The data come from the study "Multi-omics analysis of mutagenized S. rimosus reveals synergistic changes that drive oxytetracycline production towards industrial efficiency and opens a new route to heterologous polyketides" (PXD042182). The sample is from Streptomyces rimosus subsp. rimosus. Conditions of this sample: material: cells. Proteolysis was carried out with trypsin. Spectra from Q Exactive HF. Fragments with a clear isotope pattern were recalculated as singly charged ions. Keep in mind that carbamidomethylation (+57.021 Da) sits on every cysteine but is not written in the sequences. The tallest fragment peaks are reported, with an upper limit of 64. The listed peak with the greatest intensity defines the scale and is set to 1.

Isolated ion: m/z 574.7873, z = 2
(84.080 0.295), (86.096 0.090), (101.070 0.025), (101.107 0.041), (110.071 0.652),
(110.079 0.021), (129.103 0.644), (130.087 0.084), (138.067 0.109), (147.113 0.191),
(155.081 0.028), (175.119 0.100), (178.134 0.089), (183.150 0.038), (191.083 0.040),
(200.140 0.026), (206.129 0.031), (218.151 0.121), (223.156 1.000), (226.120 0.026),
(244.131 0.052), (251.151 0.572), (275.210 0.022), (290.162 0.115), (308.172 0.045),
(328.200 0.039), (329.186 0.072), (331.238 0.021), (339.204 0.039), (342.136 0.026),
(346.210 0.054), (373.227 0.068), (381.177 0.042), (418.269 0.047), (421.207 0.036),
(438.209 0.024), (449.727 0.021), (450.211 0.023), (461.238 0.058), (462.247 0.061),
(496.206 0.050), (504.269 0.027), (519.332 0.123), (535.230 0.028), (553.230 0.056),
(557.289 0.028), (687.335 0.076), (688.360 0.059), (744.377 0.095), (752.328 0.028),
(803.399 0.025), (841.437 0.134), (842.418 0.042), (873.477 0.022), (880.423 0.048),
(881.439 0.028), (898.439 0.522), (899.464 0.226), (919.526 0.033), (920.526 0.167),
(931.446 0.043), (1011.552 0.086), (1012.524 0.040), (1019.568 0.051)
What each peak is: 147.113 = y1 +K | 218.151 = y2 +A | 346.210 = y3 +Q | 461.238 = y4 +D | 687.335 = y6 +PE | 421.207 = y8²⁺ +PG | 251.151 = b2 +HI | 308.172 = b3 +G | 462.247 = b5 +PG | 129.103 = y1-H2O | 130.087 = y1-NH3 | 200.140 = y2-H2O | 328.200 = y3-H2O | 329.186 = y3-NH3 | 880.423 = y9-H2O | 290.162 = b3-H2O | 223.156 = a2 | 155.081 = int(GP) | 381.177 = int(PGPE) | 496.206 = int(PGPED) | 84.080 = immonium K-NH3 | 86.096 = immonium L/I | 101.070 = immonium Q | 101.107 = immonium K | 110.071 = immonium H
Ranked matches:
* HIGPGPEDQAK | near certain, 99%
Theoretical neutral mass: 1147.5622 Da | Mass error: -1.9 ppm | Intensity explained: 63% | Cleavages seen: 7 of 10 | Source protein: Glycine dehydrogenase (decarboxylating) (gcvP, A0ABY3ZBT4) | Position in protein: 21-31 | Protein's organism: Streptomyces rimosus | Neutral mass: 1147.560 Da | Residues the ladder does not order: H1-I2, P4-G5, P6-E7